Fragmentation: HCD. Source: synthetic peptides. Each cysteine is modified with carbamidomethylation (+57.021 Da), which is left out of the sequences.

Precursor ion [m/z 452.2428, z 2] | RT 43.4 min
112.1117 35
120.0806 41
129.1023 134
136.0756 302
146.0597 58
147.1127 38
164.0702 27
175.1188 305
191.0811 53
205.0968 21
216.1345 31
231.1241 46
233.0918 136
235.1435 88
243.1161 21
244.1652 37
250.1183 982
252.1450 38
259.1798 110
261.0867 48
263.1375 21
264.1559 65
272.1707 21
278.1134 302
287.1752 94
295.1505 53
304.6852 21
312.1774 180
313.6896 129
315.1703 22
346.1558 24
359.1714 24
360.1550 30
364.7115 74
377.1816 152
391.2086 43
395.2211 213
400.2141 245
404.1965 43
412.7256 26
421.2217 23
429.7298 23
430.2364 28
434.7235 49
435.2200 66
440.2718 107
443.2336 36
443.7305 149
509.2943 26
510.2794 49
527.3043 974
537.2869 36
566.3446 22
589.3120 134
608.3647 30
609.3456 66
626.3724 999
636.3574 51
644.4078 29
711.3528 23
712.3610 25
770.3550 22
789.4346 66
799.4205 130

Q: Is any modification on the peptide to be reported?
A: None to report.

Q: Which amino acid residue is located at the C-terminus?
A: Arginine, symbol R.

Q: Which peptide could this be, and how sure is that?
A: NYVSKHR
P(correct): 99%

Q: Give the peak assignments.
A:
136.0756 imm(Y)
175.1188 y1
216.1345 int SK
235.1435 int YV-CO
250.1183 a2
261.0867 b2-NH3
263.1375 int YV
264.1559 y4²⁺
278.1134 b2
295.1505 y2-NH3
304.6852 y5-H2O²⁺
312.1774 y2
313.6896 y5²⁺
359.1714 b3-H2O
360.1550 b3-NH3
377.1816 b3
395.2211 y6²⁺
440.2718 y3
443.2336 precursor-H2O²⁺
443.7305 precursor-NH3²⁺
509.2943 y4-H2O
510.2794 y4-NH3
527.3043 y4
608.3647 y5-H2O
609.3456 y5-NH3
626.3724 y5
711.3528 b6-H2O
789.4346 y6

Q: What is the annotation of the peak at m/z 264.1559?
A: The peak at m/z 264.1559 is y4²⁺: the last 4 residues (SKHR), charge 2+.